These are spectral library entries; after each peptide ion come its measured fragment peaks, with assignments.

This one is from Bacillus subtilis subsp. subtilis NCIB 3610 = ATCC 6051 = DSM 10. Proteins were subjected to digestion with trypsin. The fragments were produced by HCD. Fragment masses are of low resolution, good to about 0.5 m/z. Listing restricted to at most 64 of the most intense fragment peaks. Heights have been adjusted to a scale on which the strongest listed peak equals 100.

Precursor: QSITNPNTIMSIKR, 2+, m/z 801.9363
1) 201.0, 4
2) 212.1, 5
3) 215.1, 6
4) 216.1, 22 = b2
5) 228.1, 16
6) 229.2, 8
7) 258.2, 5
8) 266.2, 5
9) 268.1, 7
10) 276.1, 7
11) 283.2, 5
12) 284.1, 9
13) 293.1, 6
14) 294.1, 6
15) 295.1, 5
16) 303.3, 5 = y2
17) 311.2, 20 = b3-H2O
18) 312.1, 10
19) 313.2, 9
20) 314.2, 5
21) 329.2, 14 = b3
22) 341.1, 19
23) 342.1, 16
24) 343.0, 5
25) 389.2, 8
26) 390.1, 8
27) 394.2, 6
28) 395.2, 17
29) 396.2, 6
30) 412.3, 33 = b4-H2O
31) 413.2, 39 = b4-NH3
32) 414.2, 10 = b4-NH3 iso1
33) 416.2, 5
34) 426.1, 5
35) 427.2, 4
36) 430.3, 6 = b4
37) 460.3, 7
38) 461.2, 12
39) 462.4, 4
40) 464.2, 5
41) 481.1, 6
42) 482.0, 5
43) 498.1, 4
44) 503.2, 11 = y4
45) 508.1, 5
46) 509.1, 11
47) 525.3, 4
48) 526.2, 13 = b5-H2O
49) 527.2, 7
50) 530.4, 11 = y9++
51) 574.3, 8
52) 634.2, 16 = y5
53) 656.2, 5
54) 747.3, 10
55) 784.7, 22
56) 793.1, 23 = p-H2O++
57) 848.3, 9
58) 962.8, 10
59) 1042.5, 11 = y9-NH3
60) 1059.6, 100 = y9
61) 1060.7, 24 = y9 iso1
62) 1156.6, 5 = y10-NH3
63) 1173.6, 23 = y10
64) 1174.6, 12 = y10 iso1
Est. probability: 99%

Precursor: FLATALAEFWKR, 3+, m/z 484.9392
1) 201.1, 18
2) 225.1, 14
3) 226.1, 49
4) 227.2, 19
5) 228.2, 17
6) 229.1, 24
7) 233.2, 99 = a2
8) 241.2, 13
9) 243.2, 14
10) 244.2, 18
11) 245.2, 14
12) 254.1, 12
13) 255.1, 17
14) 257.0, 13
15) 260.2, 21
16) 261.2, 38 = b2
17) 271.0, 14
18) 272.1, 15
19) 286.2, 14
20) 288.2, 42
21) 299.2, 13
22) 303.1, 13 = y2
23) 314.1, 12 = b3-H2O
24) 339.2, 18
25) 341.2, 24
26) 354.0, 23
27) 356.1, 12
28) 357.1, 25
29) 370.1, 35
30) 371.1, 12
31) 372.2, 33
32) 374.1, 51
33) 385.1, 17
34) 396.2, 12
35) 409.3, 23 = b8++
36) 414.1, 21
37) 419.7, 12
38) 428.2, 13
39) 441.1, 14
40) 442.1, 14
41) 457.1, 37
42) 467.2, 39
43) 468.1, 35
44) 475.4, 30 = y7++
45) 487.3, 100
46) 489.2, 18 = y3
47) 510.7, 25 = y8++
48) 523.1, 12
49) 561.2, 39 = y9++
50) 588.0, 12
51) 597.0, 88 = y10++
52) 600.3, 31
53) 616.8, 14
54) 636.3, 27 = y4
55) 653.3, 12 = y11++
56) 715.3, 15
57) 727.4, 17
58) 741.2, 42
59) 765.3, 28 = y5
60) 836.3, 67 = y6
61) 837.3, 13 = y6 iso1
62) 855.8, 13
63) 949.5, 14 = y7
64) 1020.5, 21 = y8
Est. probability: 99%

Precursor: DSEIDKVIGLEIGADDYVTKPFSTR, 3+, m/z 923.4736
1) 203.1, 9 = b2
2) 215.1, 9
3) 217.2, 11
4) 230.3, 16
5) 243.3, 13
6) 244.1, 16
7) 251.1, 13
8) 300.2, 16
9) 314.1, 42 = b3-H2O
10) 315.1, 10
11) 332.2, 38 = b3
12) 333.1, 10
13) 339.1, 14
14) 341.3, 11
15) 357.2, 9
16) 359.0, 13
17) 363.1, 10 = y3
18) 399.1, 9
19) 413.1, 15
20) 414.1, 10
21) 418.9, 9 = y7++
22) 445.2, 9 = b4
23) 456.2, 14
24) 457.2, 9
25) 468.6, 16
26) 472.2, 9
27) 474.1, 10
28) 550.3, 25
29) 560.1, 10 = b5
30) 590.0, 16
31) 600.7, 11
32) 607.3, 100 = y5
33) 608.2, 48 = y5 iso1
34) 609.3, 9
35) 665.3, 14
36) 728.9, 13 = y13++
37) 735.3, 18 = y6
38) 736.2, 11 = y6 iso1
39) 737.5, 12
40) 755.3, 12
41) 769.3, 16 = b7-H2O or b15-H2O++
42) 785.6, 17 = y14++
43) 787.4, 30 = b7
44) 788.3, 18 = b7 iso1
45) 836.3, 44 = y7 or b16++
46) 837.4, 38
47) 838.7, 13
48) 850.6, 12
49) 900.4, 23 = b8
50) 901.3, 14 = b8 iso1
51) 906.4, 15 = y16++
52) 918.0, 14
53) 925.6, 9
54) 935.3, 37 = y17++ or y8
55) 936.2, 44
56) 992.1, 30
57) 1041.5, 16 = y19++
58) 1042.3, 17
59) 1043.4, 10
60) 1071.4, 11
61) 1098.4, 10 = y9
62) 1099.5, 15
63) 1163.3, 11
64) 1199.7, 10 = b11
Est. probability: 99%

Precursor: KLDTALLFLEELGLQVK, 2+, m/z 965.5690
1) 201.1, 26
2) 221.1, 33
3) 229.2, 36
4) 242.1, 51 = b2
5) 243.1, 35
6) 244.1, 34
7) 246.2, 62 = y2
8) 270.1, 36
9) 285.2, 24
10) 292.1, 31
11) 298.2, 33
12) 300.0, 28
13) 355.0, 25
14) 356.2, 35 = y3-H2O
15) 357.2, 100 = b3
16) 358.2, 29 = b3 iso1
17) 374.2, 48 = y3
18) 398.3, 49
19) 401.2, 40
20) 413.1, 27
21) 430.2, 30 = a4
22) 440.3, 27 = b4-H2O
23) 458.1, 31 = b4
24) 483.1, 24
25) 487.1, 31 = y4
26) 511.1, 27 = b5-H2O
27) 512.2, 41 = b5-NH3
28) 529.3, 32 = b5
29) 530.3, 37
30) 541.3, 26
31) 544.3, 56 = y5
32) 545.1, 39
33) 546.1, 27
34) 553.3, 26
35) 605.3, 31
36) 614.2, 38
37) 640.1, 25
38) 642.4, 99 = b6
39) 643.6, 27 = b6 iso1
40) 655.3, 24
41) 657.3, 59 = y6
42) 658.3, 40
43) 676.2, 41
44) 727.2, 28
45) 745.2, 26
46) 755.3, 40 = b7
47) 756.3, 65
48) 786.5, 24 = y7
49) 787.3, 35
50) 804.2, 37
51) 885.4, 28 = b8-NH3
52) 902.4, 46 = b8
53) 903.5, 33 = b8 iso1
54) 915.4, 27 = y8
55) 916.4, 42
56) 917.4, 65
57) 948.5, 31
58) 957.2, 37
59) 1028.5, 39 = y9
60) 1029.4, 66
61) 1030.4, 58
62) 1175.6, 78 = y10
63) 1176.7, 92
64) 1177.8, 24
Est. probability: 99%